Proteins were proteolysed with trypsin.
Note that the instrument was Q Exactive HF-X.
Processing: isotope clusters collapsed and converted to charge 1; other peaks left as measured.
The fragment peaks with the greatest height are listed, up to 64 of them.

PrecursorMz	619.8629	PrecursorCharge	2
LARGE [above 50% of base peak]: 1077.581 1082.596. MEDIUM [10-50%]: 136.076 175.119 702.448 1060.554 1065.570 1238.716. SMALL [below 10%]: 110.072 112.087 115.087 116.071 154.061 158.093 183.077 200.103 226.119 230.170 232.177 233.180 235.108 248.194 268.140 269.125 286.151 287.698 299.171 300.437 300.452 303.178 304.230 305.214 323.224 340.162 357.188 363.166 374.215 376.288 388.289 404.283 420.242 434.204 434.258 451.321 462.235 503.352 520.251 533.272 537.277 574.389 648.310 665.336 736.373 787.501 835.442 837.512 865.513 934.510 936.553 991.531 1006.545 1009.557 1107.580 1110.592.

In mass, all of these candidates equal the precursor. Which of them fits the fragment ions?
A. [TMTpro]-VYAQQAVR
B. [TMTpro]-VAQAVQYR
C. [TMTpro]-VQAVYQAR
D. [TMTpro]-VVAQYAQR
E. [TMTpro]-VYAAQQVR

Candidate D: [TMTpro]-VVAQYAQR.

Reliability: very high
Labelled peaks: {"175.119": "y1 +R", "303.178": "y2 +Q", "374.215": "y3 +A", "537.277": "y4 +Y", "665.336": "y5 +Q", "736.373": "y6 +A", "835.442": "y7 +V", "404.283": "b1 +[TMTpro]-V", "503.352": "b2 +V", "574.389": "b3 +A", "702.448": "b4 +Q", "865.513": "b5 +Y", "936.553": "b6 +A", "158.093": "y1-17", "286.151": "y2-17", "357.188": "y3-17", "520.251": "y4-17", "648.310": "y5-17", "376.288": "a1", "837.512": "a5", "1238.716": "p", "299.171": "internal VAQ", "363.166": "internal AQY", "434.204": "internal AQYA", "462.235": "internal VAQY", "112.087": "imm R-17", "136.076": "imm Y", "305.214": "cleaved tag"}